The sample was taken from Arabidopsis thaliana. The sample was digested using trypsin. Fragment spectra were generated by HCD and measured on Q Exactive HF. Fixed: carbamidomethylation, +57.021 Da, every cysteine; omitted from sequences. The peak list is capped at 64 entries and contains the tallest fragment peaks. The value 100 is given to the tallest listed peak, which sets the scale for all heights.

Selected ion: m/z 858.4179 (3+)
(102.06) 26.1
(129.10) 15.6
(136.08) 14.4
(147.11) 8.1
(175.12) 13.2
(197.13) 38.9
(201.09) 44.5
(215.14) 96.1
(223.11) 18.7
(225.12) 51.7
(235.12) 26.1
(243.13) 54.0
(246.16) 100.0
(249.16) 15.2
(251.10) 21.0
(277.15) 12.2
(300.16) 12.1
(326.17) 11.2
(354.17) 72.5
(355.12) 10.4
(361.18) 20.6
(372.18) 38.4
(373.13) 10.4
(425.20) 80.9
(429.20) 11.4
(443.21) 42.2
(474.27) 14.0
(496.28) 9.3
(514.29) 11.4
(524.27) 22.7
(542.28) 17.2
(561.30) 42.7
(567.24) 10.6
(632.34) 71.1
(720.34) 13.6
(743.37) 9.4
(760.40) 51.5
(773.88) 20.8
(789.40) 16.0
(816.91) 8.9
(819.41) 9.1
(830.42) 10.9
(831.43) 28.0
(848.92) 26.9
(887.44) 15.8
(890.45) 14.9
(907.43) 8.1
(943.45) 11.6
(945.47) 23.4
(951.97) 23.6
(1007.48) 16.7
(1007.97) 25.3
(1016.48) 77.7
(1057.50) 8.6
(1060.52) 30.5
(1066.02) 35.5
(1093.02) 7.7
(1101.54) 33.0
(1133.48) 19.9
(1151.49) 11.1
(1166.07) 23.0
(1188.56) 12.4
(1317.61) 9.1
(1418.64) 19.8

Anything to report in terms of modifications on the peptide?
No modifications to list.

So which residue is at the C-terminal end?
R, that is, arginine.

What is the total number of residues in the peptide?
The peptide is 23 residues long.

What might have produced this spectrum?
ELEAVEENLKTEQDNAQASLDAR
ID confidence: very strong
Competing matches: none found

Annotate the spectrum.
{"y2": 246.16, "a2": 215.14, "b4-H2O": 425.20, "y18^2+": 1016.48, "b3-H2O": 354.17, "y6": 632.34, "b2": 243.13, "b2-H2O": 225.12, "y7": 760.40, "internal EA": 201.09, "y5": 561.30, "b4": 443.21, "b3": 372.18, "y19^2+": 1066.02, "y20^2+": 1101.54, "y8": 831.43, "a1": 102.06, "y18-NH3^2+": 1007.97, "y17^2+": 951.97, "y9": 945.47, "y21^2+": 1166.07, "b5-H2O": 524.27, "y14^2+": 773.88, "y3": 361.18, "y13": 1418.64, "b5": 542.28, "y18-H2O^2+": 1007.48, "y16^2+": 887.44, "y4": 474.27, "y1": 175.12, "y11": 1188.56, "internal EAV": 300.16, "y17-NH3^2+": 943.45, "a5": 514.29, "y15^2+": 830.42, "internal EEN": 373.13, "internal EEN-H2O": 355.12, "y7-NH3": 743.37, "y12": 1317.61, "y19-NH3^2+": 1057.50, "b16^2+": 907.43, "y20-NH3^2+": 1093.02}

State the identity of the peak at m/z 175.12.
The signal at m/z 175.12 is annotated y1: the last residue (R), charge 1+.

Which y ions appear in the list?
y1, y2, y3, y4, y5, y6, y7, y8, y9, y11, y12, y13, y14, y15, y16, y17, y18, y19, y20 and y21.

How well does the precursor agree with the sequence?
Compared with the calculated m/z (858.4157), the error amounts to +2.6 ppm.